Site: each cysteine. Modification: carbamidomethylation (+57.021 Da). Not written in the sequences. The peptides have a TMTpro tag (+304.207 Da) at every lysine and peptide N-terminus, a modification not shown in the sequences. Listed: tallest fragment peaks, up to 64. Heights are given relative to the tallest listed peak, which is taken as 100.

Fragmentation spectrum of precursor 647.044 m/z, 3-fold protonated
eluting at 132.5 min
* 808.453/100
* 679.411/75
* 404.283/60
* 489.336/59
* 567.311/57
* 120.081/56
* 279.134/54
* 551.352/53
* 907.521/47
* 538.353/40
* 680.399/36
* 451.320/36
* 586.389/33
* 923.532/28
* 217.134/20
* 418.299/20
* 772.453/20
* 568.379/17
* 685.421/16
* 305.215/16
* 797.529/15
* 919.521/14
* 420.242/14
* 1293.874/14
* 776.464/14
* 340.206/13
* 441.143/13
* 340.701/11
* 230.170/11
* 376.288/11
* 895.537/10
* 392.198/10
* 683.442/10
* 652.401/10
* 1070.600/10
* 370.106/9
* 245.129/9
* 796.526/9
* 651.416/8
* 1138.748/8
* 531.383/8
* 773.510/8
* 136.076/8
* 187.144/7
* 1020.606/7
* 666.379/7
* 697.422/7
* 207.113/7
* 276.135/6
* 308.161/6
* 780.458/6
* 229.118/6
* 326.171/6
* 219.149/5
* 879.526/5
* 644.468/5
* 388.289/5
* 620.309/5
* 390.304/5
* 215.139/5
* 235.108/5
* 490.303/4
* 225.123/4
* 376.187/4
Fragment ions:
* 120.081 = immonium F
* 305.215 = cleaved tag
* 420.242 = b1
* 451.320 = y1
* 538.353 = y2
* 567.311 = b2
* 652.401 = a3
* 680.399 = b3
* 685.421 = y3
* 772.453 = y4
* 780.458 = a4
* 808.453 = b4
* 879.526 = a5
* 907.521 = b5
* 919.521 = y5
* 1020.606 = b6
Top hit: DFLQVIFSFSK
Match probability: 99%
Modified residues: only the fixed ones | Bond coverage: 10 of 10 | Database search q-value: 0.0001 | Observed mass: 1938.110 Da | Residues the ladder does not order: none

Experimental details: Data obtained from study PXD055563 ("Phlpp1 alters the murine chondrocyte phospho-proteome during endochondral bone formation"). The material is from Mus musculus. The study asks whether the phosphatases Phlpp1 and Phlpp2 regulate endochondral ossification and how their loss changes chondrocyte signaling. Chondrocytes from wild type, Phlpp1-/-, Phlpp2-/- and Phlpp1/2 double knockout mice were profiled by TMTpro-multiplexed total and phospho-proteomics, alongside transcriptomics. For digestion, trypsin was used. The instrument used was Orbitrap Fusion Lumos.